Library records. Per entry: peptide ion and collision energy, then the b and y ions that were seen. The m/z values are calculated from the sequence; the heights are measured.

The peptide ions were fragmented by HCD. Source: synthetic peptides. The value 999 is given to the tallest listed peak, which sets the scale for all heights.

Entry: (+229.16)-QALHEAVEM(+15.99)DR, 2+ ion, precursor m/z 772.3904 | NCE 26
175.119 999 y(1)
358.229 559 b(1)
429.266 440 b(2)
437.181 270 y(3)
542.350 569 b(3)
679.409 280 b(4)
685.335 160 b(10)(2+)
736.329 350 y(6)
808.451 569 b(5)
865.372 170 y(7)
879.489 130 b(6)
978.557 180 b(7)
1002.431 500 y(8)
1107.600 240 b(8)
1115.515 280 y(9)
1186.552 430 y(10)
1369.662 589 b(10)

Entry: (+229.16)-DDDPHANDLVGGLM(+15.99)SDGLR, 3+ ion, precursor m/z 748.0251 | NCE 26
175.119 30 y(1)
345.224 80 y(3)
405.185 70 b(5)(2+)
440.704 50 b(6)(2+)
460.224 20 b(2)
497.725 40 b(7)(2+)
547.283 10 y(5)
555.238 240 b(8)(2+)
575.251 999 b(3)
611.781 190 b(9)(2+)
661.315 130 b(10)(2+)
672.304 30 b(4)
689.825 30 b(11)(2+)
694.319 20 y(6)
718.336 20 b(12)(2+)
774.878 20 b(13)(2+)
785.886 40 y(15)(2+)
807.403 10 y(7)
809.363 30 b(5)
834.412 579 y(16)(2+)
864.424 40 y(8)
921.446 200 y(9)
949.439 10 y(18)(2+)
1020.514 110 y(10)
1133.598 40 y(11)
1248.625 20 y(12)
1362.668 40 y(13)
1433.705 40 y(14)

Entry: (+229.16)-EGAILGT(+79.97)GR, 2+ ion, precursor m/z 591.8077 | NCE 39
175.119 729 y(1)
232.140 569 y(2)
359.213 360 b(1)
416.234 150 b(2)
487.271 809 b(3)
600.355 999 b(4)
713.440 529 b(5)
770.461 170 b(6)

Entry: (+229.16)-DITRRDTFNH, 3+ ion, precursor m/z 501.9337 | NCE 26
156.077 739 y(1)
270.120 90 y(2)
345.197 579 b(1)
358.219 70 b(4)(2+)
395.186 20 y(6)(2+)
417.188 40 y(3)
436.269 270 b(5)(2+)
458.281 50 b(2)
493.783 789 b(6)(2+)
518.236 400 y(4)
544.307 60 b(7)(2+)
580.302 659 y(9)(2+)
617.841 80 b(8)(2+)
633.263 40 y(5)
674.862 999 b(9)(2+)

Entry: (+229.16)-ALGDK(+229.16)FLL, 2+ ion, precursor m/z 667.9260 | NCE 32
301.207 310 b(1)
414.291 190 b(2)
471.313 50 b(3)
472.302 160 b(5)(2+)
545.837 549 b(6)(2+)
586.340 579 b(4)
602.379 999 b(7)(2+)
749.512 470 y(4)
864.539 30 y(5)
921.561 160 y(6)
1034.645 150 y(7)

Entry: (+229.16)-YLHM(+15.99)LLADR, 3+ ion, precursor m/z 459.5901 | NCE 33
175.119 360 y(1)
290.146 40 y(2)
322.192 999 b(3)(2+)
361.183 300 y(3)
367.697 20 y(6)(2+)
393.234 270 b(1)
395.710 490 b(4)(2+)
436.226 40 y(7)(2+)
452.252 110 b(5)(2+)
474.267 569 y(4)
506.318 949 b(2)
508.794 10 b(6)(2+)
587.351 470 y(5)
601.826 10 b(8)(2+)
643.377 250 b(3)
734.387 80 y(6)

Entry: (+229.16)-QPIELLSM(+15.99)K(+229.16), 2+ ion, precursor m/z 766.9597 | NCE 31
358.229 999 b(1)
376.276 80 y(1)
455.282 10 b(2)
523.311 30 y(2)
568.366 80 b(3)
588.349 80 y(8)(2+)
610.343 110 y(3)
697.408 130 b(4)
723.427 70 y(4)
810.492 100 b(5)
836.511 70 y(5)
923.576 110 b(6)
965.554 50 y(6)
1010.608 50 b(7)
1175.691 529 y(8)

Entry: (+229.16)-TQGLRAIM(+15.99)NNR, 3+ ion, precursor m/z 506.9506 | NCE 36
175.119 639 y(1)
275.624 10 y(4)(2+)
289.162 90 y(2)
331.218 140 b(1)
332.166 40 y(5)(2+)
393.245 619 b(5)(2+)
403.205 220 y(3)
428.764 210 b(6)(2+)
445.735 10 y(7)(2+)
459.276 200 b(2)
485.306 999 b(7)(2+)
502.277 380 y(8)(2+)
516.298 729 b(3)
530.788 20 y(9)(2+)
550.240 160 y(4)
558.823 140 b(8)(2+)
594.817 40 y(10)(2+)
615.845 110 b(9)(2+)
629.382 250 b(4)
672.866 140 b(10)(2+)
734.361 120 y(6)
785.483 40 b(5)
969.604 10 b(7)

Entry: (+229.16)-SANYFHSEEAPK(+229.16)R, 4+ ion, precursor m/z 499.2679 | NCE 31
175.119 100 y(1)
315.218 10 y(3)(2+)
317.202 10 b(1)
350.737 180 y(4)(2+)
388.239 50 b(2)
394.886 300 y(8)(3+)
415.258 90 y(5)(2+)
443.909 60 y(9)(3+)
475.240 80 b(6)(2+)
479.780 110 y(6)(2+)
498.263 30 y(10)(3+)
502.282 460 b(3)
518.756 40 b(7)(2+)
523.296 939 y(7)(2+)
591.825 999 y(8)(2+)
607.318 70 b(12)(3+)
629.430 10 y(3)
647.799 70 b(9)(2+)
665.346 699 b(4)
683.317 20 b(10)(2+)
700.467 10 y(4)
746.891 30 y(10)(2+)
812.414 330 b(5)
1045.584 20 y(7)

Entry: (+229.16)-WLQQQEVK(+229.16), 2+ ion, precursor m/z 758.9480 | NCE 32
376.276 807 y(1)
416.250 999 b(1)
475.344 520 y(2)
529.334 657 b(2)
604.387 329 y(3)
657.392 520 b(3)
732.445 410 y(4)
785.451 342 b(4)
860.504 438 y(5)
913.509 260 b(5)
988.562 547 y(6)
1042.552 506 b(6)
1101.646 643 y(7)
1141.620 329 b(7)

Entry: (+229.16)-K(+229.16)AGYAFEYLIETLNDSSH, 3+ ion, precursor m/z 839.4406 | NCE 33
156.077 509 y(1)
243.109 170 y(2)
294.218 20 b(1)(2+)
329.736 20 b(2)(2+)
330.141 150 y(3)
358.247 20 b(3)(2+)
439.779 100 b(4)(2+)
445.168 90 y(4)
475.297 220 b(5)(2+)
548.831 200 b(6)(2+)
559.211 140 y(5)
587.428 10 b(1)
613.353 759 b(7)(2+)
658.465 10 b(2)
672.295 80 y(6)
694.884 939 b(8)(2+)
751.426 999 b(9)(2+)
773.342 150 y(7)
807.968 340 b(10)(2+)
872.490 300 b(11)(2+)
878.550 20 b(4)
902.385 190 y(8)
923.014 120 b(12)(2+)
949.587 40 b(5)
1015.469 160 y(9)
1036.577 40 b(14)(2+)
1094.091 90 b(15)(2+)
1096.656 30 b(6)
1128.553 80 y(10)
1137.607 20 b(16)(2+)
1181.123 50 b(17)(2+)
1225.698 80 b(7)
1291.616 50 y(11)
1388.761 70 b(8)
1501.846 30 b(9)
1614.930 10 b(10)

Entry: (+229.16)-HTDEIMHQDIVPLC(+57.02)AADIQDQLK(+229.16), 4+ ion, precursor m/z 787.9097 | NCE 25
376.276 416 y(1)
430.756 55 y(5)(2+)
489.360 222 y(2)
549.278 28 b(12)(3+)
617.418 166 y(3)
640.317 28 b(14)(3+)
668.811 83 b(9)(2+)
725.353 222 b(10)(2+)
732.445 333 y(4)
774.888 999 b(11)(2+)
775.403 777 y(18)(3+)
860.504 278 y(5)
879.956 194 b(13)(2+)
959.971 83 b(14)(2+)
973.588 28 y(6)
995.490 55 b(15)(2+)
1031.008 55 b(16)(2+)
1088.522 333 b(17)(2+)
1145.064 83 b(18)(2+)
1548.768 55 b(11)

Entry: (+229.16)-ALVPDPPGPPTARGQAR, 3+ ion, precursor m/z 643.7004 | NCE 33
301.207 20 b(1)
414.291 30 b(2)
513.360 70 b(3)
554.305 20 y(11)(2+)
602.831 999 y(12)(2+)
725.440 230 b(5)

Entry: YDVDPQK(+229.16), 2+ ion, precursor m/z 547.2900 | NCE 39
279.098 509 b(2)
358.711 30 y(4)(2+)
376.276 460 y(1)
378.166 30 b(3)
493.193 40 b(4)
504.334 230 y(2)
601.387 999 y(3)
716.414 120 y(4)
815.482 20 y(5)
930.509 10 y(6)